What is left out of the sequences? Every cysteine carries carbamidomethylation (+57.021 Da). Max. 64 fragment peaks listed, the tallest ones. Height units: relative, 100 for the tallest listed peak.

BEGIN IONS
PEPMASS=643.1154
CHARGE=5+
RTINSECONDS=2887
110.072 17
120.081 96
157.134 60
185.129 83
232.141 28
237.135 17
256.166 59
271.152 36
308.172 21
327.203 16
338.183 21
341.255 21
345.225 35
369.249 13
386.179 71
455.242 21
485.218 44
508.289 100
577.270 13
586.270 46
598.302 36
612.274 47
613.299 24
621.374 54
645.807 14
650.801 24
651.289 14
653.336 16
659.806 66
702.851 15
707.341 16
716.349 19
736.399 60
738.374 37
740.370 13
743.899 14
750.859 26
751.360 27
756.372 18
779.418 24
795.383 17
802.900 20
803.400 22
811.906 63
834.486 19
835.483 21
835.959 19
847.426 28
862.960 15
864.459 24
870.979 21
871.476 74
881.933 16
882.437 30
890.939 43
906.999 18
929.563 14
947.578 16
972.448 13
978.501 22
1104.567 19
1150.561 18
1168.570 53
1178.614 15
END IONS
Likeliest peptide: NRDPEKEGSSAFLSAFAVHPVSEGTLM(+15.99)YR, very strong, 99%
Elemental formula: C140H215N39O46S; Theoretical neutral mass: 3210.5404 Da; Precursor error: +0.1 ppm; Explained intensity: 55%; Backbone bonds with an ion: 17 of 28; Taxon: Homo sapiens; Precursor neutral mass: 3210.541 Da; Order not shown by the fragments: N1-R2, P4-E5, E7-A11, V18-H19, P20-V21, S22-E23, G24-T25, Y28-R29
Fragment ions: 110.07: imm. H, 120.08: imm. F, 237.14: int VH, 271.15: b2, 308.17: int AVH, 338.18: y2, 386.18: b3, 455.24: int FAVH, 485.22: y3, 577.27: b11-H2O++, 586.27: b11++, 598.30: y4, 612.27: b5, 650.80: b12-H2O++, 651.29: b12-NH3++, 659.81: b12++, 702.85: y12++, 707.34: b13-H2O++, 716.35: b13++, 738.37: y13++, 740.37: b6, 750.86: b14-H2O++, 751.36: b14-H2O++ M+1, 756.37: y6, 795.38: b15++, 802.90: y14-H2O++, 803.40: y14-H2O++ M+1, 811.91: y14++, 847.43: y15++, 881.93: y16-H2O++, 882.44: y16-H2O++ M+1, 890.94: y16++, 972.45: y8, 1104.57: y10-CH4SO, 1150.56: y10-H2O, 1168.57: y10

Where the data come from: Organism(s): Homo sapiens. Enzyme: trypsin. Ions fragmented via HCD.